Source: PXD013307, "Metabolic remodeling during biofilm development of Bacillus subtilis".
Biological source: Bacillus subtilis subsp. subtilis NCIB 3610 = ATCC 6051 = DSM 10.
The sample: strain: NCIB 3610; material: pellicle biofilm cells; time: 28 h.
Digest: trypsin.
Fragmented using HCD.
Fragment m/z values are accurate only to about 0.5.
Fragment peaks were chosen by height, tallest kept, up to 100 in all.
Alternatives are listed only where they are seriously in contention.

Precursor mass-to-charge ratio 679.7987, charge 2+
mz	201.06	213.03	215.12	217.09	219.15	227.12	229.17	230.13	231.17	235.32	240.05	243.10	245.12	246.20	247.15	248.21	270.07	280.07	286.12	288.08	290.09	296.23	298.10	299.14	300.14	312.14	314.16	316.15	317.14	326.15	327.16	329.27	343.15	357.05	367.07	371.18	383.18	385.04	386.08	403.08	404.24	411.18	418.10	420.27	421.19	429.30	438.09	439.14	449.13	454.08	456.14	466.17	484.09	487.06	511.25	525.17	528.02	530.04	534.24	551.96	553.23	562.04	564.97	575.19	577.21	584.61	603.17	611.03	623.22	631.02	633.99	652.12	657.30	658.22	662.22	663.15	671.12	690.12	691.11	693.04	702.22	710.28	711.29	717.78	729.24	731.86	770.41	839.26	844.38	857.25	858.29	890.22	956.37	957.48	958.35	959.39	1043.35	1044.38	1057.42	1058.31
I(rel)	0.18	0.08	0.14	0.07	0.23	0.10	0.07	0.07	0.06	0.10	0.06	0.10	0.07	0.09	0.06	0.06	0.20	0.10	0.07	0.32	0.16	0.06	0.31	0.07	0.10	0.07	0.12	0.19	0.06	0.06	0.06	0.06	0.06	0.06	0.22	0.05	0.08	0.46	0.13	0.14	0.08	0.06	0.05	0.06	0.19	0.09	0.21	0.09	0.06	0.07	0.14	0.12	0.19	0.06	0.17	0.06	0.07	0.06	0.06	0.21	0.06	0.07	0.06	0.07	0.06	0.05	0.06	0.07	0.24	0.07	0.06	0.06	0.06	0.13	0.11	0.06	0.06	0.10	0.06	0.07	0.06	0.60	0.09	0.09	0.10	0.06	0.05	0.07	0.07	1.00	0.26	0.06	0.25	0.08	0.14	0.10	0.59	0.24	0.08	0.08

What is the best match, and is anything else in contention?
EWSVFSAMMDR (prob. 99%)

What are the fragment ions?
288.08 a2 | 290.09 y2 | 298.10 b2-18 | 316.15 b2 | 385.04 b3-18 | 386.08 b3-18 iso1 | 403.08 b3 | 421.19 y3 | 429.30 y7^2 | 484.09 b4-18 | 534.24 y4-18 | 623.22 y5 | 710.28 y6 | 711.29 y6 iso1 | 839.26 y7-18 | 857.25 y7 | 858.29 y7 iso1 | 956.37 y8 | 957.48 y8 iso1 | 1043.35 y9 | 1044.38 y9 iso1

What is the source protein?
Putative DNA-binding protein YwzG (ywzG, C0H3S6), residues 93 to 103.

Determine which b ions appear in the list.
b2 and b3.

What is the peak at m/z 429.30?
Peak m/z 429.30 -> y7^2: the last 7 residues (FSAMMDR), charge 2+.

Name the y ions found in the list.
y2, y3, y5, y6, y7, y8 and y9.